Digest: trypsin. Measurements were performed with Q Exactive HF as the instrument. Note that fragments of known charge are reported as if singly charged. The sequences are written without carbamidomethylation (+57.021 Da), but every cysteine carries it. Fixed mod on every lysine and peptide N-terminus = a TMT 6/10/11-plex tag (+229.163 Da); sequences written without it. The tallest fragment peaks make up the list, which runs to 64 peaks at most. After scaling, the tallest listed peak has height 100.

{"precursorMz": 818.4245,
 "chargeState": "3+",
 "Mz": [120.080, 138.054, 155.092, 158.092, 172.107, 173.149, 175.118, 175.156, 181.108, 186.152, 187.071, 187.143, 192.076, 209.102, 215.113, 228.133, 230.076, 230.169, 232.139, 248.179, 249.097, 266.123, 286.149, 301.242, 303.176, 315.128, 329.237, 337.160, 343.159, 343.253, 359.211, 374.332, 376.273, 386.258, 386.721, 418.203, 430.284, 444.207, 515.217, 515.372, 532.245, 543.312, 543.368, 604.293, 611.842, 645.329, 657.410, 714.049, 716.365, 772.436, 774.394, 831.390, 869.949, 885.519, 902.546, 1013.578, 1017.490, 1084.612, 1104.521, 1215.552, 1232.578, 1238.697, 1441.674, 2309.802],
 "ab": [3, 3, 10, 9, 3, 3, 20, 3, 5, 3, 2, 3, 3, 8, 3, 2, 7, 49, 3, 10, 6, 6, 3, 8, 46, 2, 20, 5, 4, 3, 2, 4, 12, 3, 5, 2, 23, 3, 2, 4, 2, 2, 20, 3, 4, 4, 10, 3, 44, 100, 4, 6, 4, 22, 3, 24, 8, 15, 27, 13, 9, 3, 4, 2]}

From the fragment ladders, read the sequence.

The uncharged mass of the precursor at m/z 818.4245 (3+) is 2452.252 Da.

y ladder, read from the C-terminal end, beginning with water plus a proton (19.018):
y1 175.118: +156.100 = R
y2 232.139: +57.021 = G
y3 303.176: +71.037 = A
y4 418.203: +115.027 = D
y5 532.245: +114.042 = N
y6 645.329: +113.084 = L/I
y7 716.365: +71.036 = A
y8 831.390: +115.025 = D
y10 1017.490: +186.100 = tentatively S + V, order unknown
y11 1104.521: +87.031 = S
y12 1232.578: +128.057 = Q
Interval from the last y ion to the full peptide (MH+): 1220.68 = a gap, left open

b ions read from the N-terminal end; the starting point is a proton (1.007):
b1 329.237: +328.230 = V with the terminal +229.16
b2 430.284: +101.047 = T
b3 543.368: +113.084 = L/I
b4 657.410: +114.042 = N
b5 772.436: +115.026 = D
b6 885.519: +113.083 = L/I
b7 1013.578: +128.059 = Q
b8 1084.612: +71.034 = A

The complement of y 1232.578 lies 137.08 from b 1084.612: H

What the steps support is VTLNDLQAHQS{186.100}DALNDAGR; they leave the rest open. L is written for L/I.

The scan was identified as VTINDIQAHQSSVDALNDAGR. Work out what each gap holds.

- SV: calculated 186.100, observed 186.100
Its calculated mass is 2452.251 Da, and the precursor gives 2452.252.

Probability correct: 0.99
Peak annotations: 158.092 y1-NH3, 175.118 y1, 181.108 int AH-CO, 187.071 int DA, 209.102 int AH, 215.113 y2-NH3, 228.133 int IN, 230.076 int ND, 230.169 cleaved tag, 232.139 y2, 266.123 int HQ, 286.149 y3-NH3, 301.242 a1, 303.176 y3, 329.237 b1, 337.160 int QAH, 343.159 int IND, 418.203 y4, 430.284 b2, 444.207 int TIND, 515.217 y5-NH3, 515.372 a3, 532.245 y5, 543.368 b3, 645.329 y6, 657.410 b4, 716.365 y7, 772.436 b5, 831.390 y8, 885.519 b6, 1013.578 b7, 1017.490 y10, 1084.612 b8, 1104.521 y11, 1215.552 y12-NH3, 1232.578 y12